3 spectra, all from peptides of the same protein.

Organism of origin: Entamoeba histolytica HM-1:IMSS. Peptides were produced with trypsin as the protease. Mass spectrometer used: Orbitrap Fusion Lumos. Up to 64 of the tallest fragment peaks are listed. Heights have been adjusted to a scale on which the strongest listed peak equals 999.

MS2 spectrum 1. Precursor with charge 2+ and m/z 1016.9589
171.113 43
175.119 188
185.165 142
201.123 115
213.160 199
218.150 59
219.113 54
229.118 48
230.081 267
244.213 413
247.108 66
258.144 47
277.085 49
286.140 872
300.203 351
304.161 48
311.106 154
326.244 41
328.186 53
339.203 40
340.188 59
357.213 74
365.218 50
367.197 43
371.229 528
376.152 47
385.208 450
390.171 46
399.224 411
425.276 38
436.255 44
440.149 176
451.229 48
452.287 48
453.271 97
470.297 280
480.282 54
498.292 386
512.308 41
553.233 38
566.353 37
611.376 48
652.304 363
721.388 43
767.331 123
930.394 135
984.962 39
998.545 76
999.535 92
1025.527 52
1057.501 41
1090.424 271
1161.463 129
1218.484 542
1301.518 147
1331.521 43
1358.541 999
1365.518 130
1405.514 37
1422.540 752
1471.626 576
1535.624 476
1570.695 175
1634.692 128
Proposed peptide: LGDIVIGM(+15.99)GAC(+57.02)YDSNFER (confidence 99%)
What each peak is:
1358.541,y12-CH4SO
286.140,b3
1422.540,y12
1471.626,y13-CH4SO
1218.484,y10
371.229,a4
1535.624,y13
385.208,int(GDIV)
399.224,b4
498.292,b5
652.304,y5
470.297,a5
1090.424,y8
213.160,int(IV)
175.119,y1
1570.695,y14-CH4SO
1301.518,y11-CH4SO
185.165,int(IV-CO)
930.394,y7
1365.518,y11
1161.463,y9
1634.692,y14
767.331,y6
201.123,int(DI-CO)
480.282,b5-H2O
328.186,int(DIV)
611.376,b6
304.161,y2
229.118,int(DI)
451.229,y3
258.144,a3
171.113,b2
326.244,int(IVI)
984.962,p-CH4SO++
1405.514,y12-NH3

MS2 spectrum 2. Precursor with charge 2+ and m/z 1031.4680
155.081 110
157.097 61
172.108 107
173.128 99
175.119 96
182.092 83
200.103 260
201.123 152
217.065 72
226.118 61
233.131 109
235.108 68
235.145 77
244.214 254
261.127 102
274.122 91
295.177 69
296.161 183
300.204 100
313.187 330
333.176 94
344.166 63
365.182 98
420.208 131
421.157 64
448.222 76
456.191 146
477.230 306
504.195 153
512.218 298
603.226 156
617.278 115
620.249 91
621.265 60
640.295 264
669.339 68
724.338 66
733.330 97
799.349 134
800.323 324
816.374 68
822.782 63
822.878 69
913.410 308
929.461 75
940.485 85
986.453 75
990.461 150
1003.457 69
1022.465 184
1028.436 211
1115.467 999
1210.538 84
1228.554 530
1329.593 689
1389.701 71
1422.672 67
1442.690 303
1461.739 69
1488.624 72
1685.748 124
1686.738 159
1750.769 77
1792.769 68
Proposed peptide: QALC(+57.02)M(+15.99)LTISDLC(+57.02)YGSGEK (confidence 99%)
What each peak is:
1115.467,y10
1329.593,y12
1228.554,y11
313.187,b3
800.323,y7
913.410,y8
477.230,y5
1442.690,y13
640.295,y6
200.103,b2
1028.436,y9
1022.465,p-H2O++
296.161,b3-NH3
1686.738,y15-CH4SO isotope
603.226,b5-NH3
201.123,int(IS)
456.191,b4-NH3
420.208,y4
1685.748,y15-CH4SO
233.131,int(M(+15.99)L-CO)
172.108,a2
261.127,int(M(+15.99)L)
173.128,int(IS-CO)
733.330,b6
333.176,y3
274.122,int(LC(+57.02))
620.249,b5
1210.538,y11-H2O
182.092,b2-H2O
929.461,b8-H2O
295.177,b3-H2O
669.339,b6-CH4SO
816.374,b7-H2O
421.157,int(LC(+57.02)M(+15.99))

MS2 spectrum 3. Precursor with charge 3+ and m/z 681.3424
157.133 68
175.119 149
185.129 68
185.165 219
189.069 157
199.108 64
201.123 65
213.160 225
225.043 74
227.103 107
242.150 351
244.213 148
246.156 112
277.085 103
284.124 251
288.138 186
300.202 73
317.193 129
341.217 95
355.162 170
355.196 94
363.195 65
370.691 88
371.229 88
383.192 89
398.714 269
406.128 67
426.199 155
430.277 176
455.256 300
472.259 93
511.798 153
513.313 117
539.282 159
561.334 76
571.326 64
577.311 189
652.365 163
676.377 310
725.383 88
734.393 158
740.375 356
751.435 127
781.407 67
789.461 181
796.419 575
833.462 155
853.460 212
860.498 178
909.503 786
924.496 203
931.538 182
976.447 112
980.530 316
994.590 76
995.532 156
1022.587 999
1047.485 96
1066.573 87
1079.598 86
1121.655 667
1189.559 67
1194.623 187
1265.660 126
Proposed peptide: MGVLAVEM(+15.99)EAAALYM(+15.99)IAAR (confidence 99%)
What each peak is:
740.375,y6
676.377,y6-CH4SO
853.460,y7
924.496,y8
577.311,y5
288.138,b3
931.538,y9-CH4SO
789.461,y7-CH4SO
860.498,y8-CH4SO
430.277,y4
189.069,b2
995.532,y9
175.119,y1
317.193,y3
513.313,y5-CH4SO
976.447,b9
246.156,y2
1047.485,b10
341.217,int(GVLA)
472.259,b5
370.691,y6++
1066.573,y10
406.128,int(EM(+15.99)E)
1189.559,b12
571.326,b6

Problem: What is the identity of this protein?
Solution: Purine nucleoside phosphorylase, putative (EHI_130960, C4LXG4).

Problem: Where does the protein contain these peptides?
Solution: LGDIVIGMGACYDSNFER (105-122), MGVLAVEMEAAALYMIAAR (177-195), QALCMLTISDLCYGSGEK (199-216).

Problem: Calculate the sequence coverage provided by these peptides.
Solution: Coverage 23% (55/238 residues).